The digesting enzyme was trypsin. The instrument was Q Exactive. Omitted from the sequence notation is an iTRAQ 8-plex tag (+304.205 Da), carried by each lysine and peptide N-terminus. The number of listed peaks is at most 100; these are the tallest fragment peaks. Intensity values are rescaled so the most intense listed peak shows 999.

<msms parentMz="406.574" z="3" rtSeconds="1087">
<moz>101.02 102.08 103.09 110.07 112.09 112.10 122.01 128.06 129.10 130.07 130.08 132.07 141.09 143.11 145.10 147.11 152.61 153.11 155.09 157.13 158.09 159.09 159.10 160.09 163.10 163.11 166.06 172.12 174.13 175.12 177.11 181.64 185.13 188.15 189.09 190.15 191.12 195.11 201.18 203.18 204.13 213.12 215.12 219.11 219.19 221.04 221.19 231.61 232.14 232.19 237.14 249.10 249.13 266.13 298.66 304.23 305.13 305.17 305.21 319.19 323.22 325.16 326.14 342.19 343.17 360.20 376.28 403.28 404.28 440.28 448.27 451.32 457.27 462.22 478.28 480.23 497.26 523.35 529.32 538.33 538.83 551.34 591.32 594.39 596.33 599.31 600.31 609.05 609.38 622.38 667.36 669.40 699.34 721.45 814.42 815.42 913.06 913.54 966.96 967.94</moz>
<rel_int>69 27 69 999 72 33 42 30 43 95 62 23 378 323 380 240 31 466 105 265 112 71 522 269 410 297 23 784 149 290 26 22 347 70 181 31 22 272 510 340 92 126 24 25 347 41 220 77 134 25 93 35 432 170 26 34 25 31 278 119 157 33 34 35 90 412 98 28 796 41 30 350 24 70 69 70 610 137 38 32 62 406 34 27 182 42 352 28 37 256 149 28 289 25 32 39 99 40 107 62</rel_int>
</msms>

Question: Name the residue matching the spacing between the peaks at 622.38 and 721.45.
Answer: Delta = 99.07; match: valine (V) (residue mass 99.07).

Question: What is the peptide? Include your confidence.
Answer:
1. VFAVHQGR (very high, 99%)

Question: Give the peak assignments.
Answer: 110.07 H immonium | 404.28 b1 | 497.26 y4 | 249.13 y4++ | 360.20 y3 | 551.34 b2 | 175.12 y1 | 622.38 b3 | 596.33 y5 | 667.36 y6 | 523.35 a2 | 232.14 y2 | 158.09 y1-NH3 | 376.28 a1 | 343.17 y3-NH3 | 112.09 R-NH3 immonium | 480.23 y4-NH3 | 342.19 y3-H2O | 814.42 y7 | 594.39 a3 | 298.66 y5++ | 721.45 b4 | 215.12 y2-NH3

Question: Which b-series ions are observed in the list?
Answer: b1, b2, b3 and b4.

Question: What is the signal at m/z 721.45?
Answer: The identity of the m/z 721.45 peak is b4: the first 4 residues (VFAV), charge 1+.

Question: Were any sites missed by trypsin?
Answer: Zero missed sites.